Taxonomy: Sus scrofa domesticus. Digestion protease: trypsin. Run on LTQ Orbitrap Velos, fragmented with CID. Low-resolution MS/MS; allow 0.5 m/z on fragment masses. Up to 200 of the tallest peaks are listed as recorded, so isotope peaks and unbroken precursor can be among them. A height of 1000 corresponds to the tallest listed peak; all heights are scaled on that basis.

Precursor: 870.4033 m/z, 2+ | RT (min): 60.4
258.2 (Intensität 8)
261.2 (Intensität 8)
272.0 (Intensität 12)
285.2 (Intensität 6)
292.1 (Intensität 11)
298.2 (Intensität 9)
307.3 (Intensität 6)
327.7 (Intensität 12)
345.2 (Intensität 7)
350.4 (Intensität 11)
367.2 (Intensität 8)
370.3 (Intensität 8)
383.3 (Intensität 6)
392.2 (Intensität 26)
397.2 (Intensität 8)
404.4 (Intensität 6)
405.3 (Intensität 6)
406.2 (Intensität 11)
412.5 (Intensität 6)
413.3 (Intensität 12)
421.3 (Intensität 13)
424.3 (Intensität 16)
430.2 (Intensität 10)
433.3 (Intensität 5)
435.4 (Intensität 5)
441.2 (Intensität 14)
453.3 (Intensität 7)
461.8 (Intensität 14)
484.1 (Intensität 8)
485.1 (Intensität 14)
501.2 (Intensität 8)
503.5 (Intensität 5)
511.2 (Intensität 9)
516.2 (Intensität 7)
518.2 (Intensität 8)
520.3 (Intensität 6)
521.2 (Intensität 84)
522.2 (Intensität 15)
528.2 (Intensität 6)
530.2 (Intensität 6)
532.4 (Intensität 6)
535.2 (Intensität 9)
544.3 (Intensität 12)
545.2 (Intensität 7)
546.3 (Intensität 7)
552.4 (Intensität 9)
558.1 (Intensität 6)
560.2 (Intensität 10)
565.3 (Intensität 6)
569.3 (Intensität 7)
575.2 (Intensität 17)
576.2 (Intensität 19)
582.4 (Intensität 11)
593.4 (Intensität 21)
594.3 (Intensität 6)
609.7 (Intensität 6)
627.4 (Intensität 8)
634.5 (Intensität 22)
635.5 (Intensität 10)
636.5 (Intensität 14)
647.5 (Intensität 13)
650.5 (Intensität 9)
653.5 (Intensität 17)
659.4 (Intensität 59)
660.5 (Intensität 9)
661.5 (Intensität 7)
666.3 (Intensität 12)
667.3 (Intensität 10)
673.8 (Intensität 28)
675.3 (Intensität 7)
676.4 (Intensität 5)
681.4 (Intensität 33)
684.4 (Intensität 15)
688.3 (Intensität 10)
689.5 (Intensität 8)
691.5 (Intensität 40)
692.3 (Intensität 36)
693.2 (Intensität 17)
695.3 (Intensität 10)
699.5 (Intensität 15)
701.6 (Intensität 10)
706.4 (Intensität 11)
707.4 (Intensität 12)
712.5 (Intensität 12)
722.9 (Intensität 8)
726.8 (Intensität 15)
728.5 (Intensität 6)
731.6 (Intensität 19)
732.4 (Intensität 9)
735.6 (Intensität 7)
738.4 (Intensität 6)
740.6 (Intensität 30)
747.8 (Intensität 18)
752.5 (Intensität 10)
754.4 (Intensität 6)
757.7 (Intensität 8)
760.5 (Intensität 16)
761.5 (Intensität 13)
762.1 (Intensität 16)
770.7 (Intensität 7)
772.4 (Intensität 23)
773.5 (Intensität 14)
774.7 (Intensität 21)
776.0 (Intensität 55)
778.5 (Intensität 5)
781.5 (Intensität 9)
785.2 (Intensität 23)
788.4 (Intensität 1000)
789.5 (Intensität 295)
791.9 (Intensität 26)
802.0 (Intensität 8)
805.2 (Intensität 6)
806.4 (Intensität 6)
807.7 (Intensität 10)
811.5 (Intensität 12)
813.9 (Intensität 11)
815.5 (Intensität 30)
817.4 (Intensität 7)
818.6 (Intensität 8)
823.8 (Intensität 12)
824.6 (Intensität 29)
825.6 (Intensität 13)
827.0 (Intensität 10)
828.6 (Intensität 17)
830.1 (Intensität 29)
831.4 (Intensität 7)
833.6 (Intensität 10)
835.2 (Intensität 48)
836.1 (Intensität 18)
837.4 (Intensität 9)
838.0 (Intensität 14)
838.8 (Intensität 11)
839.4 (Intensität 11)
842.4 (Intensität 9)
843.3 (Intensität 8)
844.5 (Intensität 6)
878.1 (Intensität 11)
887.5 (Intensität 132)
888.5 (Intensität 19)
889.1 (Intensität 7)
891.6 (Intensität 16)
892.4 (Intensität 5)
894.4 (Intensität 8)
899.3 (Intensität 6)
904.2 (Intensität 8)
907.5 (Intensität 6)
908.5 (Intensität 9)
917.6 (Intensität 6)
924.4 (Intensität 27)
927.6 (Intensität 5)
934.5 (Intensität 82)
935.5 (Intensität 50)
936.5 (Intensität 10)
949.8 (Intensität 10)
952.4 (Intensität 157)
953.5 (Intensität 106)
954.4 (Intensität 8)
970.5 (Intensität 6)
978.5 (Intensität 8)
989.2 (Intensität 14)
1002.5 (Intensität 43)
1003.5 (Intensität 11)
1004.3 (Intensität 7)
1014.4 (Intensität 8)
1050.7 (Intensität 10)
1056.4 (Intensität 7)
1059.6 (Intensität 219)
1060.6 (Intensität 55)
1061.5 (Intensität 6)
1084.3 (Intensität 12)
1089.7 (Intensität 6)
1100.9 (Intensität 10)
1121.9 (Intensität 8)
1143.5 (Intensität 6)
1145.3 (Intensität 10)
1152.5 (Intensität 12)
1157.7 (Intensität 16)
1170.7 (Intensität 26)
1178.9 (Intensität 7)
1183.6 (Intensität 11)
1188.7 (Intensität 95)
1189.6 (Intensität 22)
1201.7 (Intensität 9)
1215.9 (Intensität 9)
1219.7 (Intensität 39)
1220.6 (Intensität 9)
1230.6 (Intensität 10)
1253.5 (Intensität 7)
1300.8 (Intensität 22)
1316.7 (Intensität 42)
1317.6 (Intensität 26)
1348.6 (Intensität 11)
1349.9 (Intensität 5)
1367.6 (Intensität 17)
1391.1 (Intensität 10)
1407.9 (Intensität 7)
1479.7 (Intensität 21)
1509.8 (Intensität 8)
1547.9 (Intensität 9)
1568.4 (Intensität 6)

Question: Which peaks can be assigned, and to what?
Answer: y3 +C(+57.02)GR at 392.2 | y4 +E at 521.2 | y5 +L at 634.5 | y6 +G at 691.5 | y7 +P at 788.4 | y8 +V at 887.5 | y9 +D at 1002.5 | y10 +G at 1059.6 | y11 +E at 1188.7 | y12 +Q at 1316.7 | y13 +Y at 1479.7 | y13 2+ at 740.6 | b5 at 681.4 | b8 +GDV at 952.4 | b11 +PGL at 1219.7 | y11-H2O at 1170.7 | b8-H2O at 934.5 | a8 at 924.4 | y4 M+1 at 522.2 | y5 M+1 at 635.5 | y7 M+1 at 789.5 | y8 M+1 at 888.5 | b8 M+1 at 953.5 | y9 M+1 at 1003.5 | y10 M+1 at 1060.6 | y11 M+1 at 1189.6 | b11 M+1 at 1220.6 | y12 M+1 at 1317.6

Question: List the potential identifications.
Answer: FLYQEGDVPGLEC(+57.02)GR
Confidence: secure

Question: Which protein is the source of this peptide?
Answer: AAA+ ATPase domain-containing protein (A0A8D1PY09), residues 212 to 226; the same sequence is also encoded elsewhere (other genes: 14).

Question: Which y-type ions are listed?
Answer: y3, y4, y5, y6, y7, y8, y9, y10, y11, y12 and y13.

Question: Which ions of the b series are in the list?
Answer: b5, b8 and b11.